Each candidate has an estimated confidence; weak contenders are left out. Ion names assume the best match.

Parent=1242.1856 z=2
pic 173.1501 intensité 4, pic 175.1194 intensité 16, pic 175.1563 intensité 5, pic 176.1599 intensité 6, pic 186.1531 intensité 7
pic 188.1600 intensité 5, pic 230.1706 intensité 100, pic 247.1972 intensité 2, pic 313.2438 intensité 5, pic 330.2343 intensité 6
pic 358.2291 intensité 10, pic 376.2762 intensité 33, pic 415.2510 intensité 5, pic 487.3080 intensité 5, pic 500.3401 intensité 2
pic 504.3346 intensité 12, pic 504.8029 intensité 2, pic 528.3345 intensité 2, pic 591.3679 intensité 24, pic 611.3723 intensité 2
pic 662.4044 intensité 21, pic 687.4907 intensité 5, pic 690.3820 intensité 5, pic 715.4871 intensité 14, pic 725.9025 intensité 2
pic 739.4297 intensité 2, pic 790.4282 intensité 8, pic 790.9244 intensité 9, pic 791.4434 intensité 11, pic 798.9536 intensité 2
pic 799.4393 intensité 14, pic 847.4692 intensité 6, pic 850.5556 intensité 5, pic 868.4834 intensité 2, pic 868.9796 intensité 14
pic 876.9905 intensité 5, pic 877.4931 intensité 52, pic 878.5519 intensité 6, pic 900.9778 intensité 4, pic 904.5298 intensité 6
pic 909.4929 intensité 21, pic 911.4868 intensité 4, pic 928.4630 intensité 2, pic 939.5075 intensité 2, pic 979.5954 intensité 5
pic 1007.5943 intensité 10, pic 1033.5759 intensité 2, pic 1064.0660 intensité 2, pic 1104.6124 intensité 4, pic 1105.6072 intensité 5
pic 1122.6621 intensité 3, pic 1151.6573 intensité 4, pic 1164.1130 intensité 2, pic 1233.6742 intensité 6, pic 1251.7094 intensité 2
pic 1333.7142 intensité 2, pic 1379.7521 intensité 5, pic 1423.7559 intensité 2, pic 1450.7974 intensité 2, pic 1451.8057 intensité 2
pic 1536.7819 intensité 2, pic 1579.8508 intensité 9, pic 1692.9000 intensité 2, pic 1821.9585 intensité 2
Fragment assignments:
m/z 376.2762: y1
m/z 504.3346: y2
m/z 591.3679: y3
m/z 662.4044: y4
m/z 791.4434: y5
m/z 904.5298: y6
m/z 1033.5759: y7
m/z 1104.6124: y8
m/z 1333.7142: y10
m/z 358.2291: b1
m/z 715.4871: b2
m/z 878.5519: b3
m/z 1007.5943: b4
m/z 1251.7094: b6
m/z 1379.7521: b7
m/z 690.3820: b7 2+
m/z 1450.7974: b8
m/z 725.9025: b8 2+
m/z 1579.8508: b9
m/z 790.4282: b9 2+
m/z 1821.9585: b11
m/z 911.4868: b11 2+
m/z 487.3080: y2-NH3
m/z 330.2343: a1
m/z 687.4907: a2
m/z 850.5556: a3
m/z 979.5954: a4
m/z 1233.6742: precursor-NH3 2+
m/z 230.1706: tag ion
m/z 790.9244: b9 2+ iso1
m/z 1105.6072: y8 iso1
m/z 1451.8057: b8 iso1
Suggested sequence: [+229.1629]-QK[+229.1629]YEE[+14.0157]TQAELEASQK[+229.1629]
Match confidence: 85%
Alternatives: none of these (prob. 15%)
Modifications: a TMT 6/10/11-plex tag on the N-terminus, a TMT 6/10/11-plex tag on K2, methylation on E5 and a TMT 6/10/11-plex tag on K15 | Elemental formula: C100[13C]12H182N23[15N]3O36 | Monoisotopic mass: 2482.3524 Da | Mass error: +1.7 ppm | Share of listed intensity explained: 63% | Bond coverage: 14 of 14 | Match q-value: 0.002 | Protein: Myosin-4 (Myh4, Q5SX39) | Position in protein: 1462-1476 | Neutral mass: 2482.357 Da

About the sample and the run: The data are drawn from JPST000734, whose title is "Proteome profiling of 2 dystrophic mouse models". This one is from Mus musculus. Conditions of this sample: strain: C57BL/6 background; material: tibialis anterior muscle; health: mixed: healthy and Duchenne muscular dystrophy models; time: 16 weeks of age; multiplexed genotypes: wild type, mdx, mdx52 (3 mice each); fraction: IEF fraction 72. The digest was prepared with trypsin. Acquisition details: instrument Q Exactive, fragmentation HCD.